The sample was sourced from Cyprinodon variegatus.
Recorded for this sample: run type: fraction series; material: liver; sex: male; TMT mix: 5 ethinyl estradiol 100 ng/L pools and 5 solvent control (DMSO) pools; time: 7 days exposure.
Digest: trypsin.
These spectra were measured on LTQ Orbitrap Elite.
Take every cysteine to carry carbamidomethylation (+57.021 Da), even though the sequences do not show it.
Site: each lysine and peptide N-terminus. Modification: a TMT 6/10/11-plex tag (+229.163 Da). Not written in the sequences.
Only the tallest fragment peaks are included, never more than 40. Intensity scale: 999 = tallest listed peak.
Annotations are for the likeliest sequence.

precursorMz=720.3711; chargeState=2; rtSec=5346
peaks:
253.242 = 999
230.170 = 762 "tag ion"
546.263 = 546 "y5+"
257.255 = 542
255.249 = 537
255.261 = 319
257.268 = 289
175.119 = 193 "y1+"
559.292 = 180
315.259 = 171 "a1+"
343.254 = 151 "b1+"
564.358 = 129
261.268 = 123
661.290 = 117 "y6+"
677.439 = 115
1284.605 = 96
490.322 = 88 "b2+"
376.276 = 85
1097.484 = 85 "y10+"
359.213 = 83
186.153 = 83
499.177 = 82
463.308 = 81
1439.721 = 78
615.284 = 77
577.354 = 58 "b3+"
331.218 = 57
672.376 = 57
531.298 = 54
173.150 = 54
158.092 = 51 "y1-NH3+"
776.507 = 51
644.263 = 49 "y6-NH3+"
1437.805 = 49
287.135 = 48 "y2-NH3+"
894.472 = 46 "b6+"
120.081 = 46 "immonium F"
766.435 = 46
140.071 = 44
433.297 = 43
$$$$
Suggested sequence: IFSTTN[Deamidated]GGQER (confident)
Chemical formula: C58[13C]4H99N16[15N]O22 | Calculated monoisotopic mass: 1438.7255 Da | Precursor error: +1.5 ppm | Measured neutral mass: 1438.728 Da | Residues the ladder does not order: G7-E10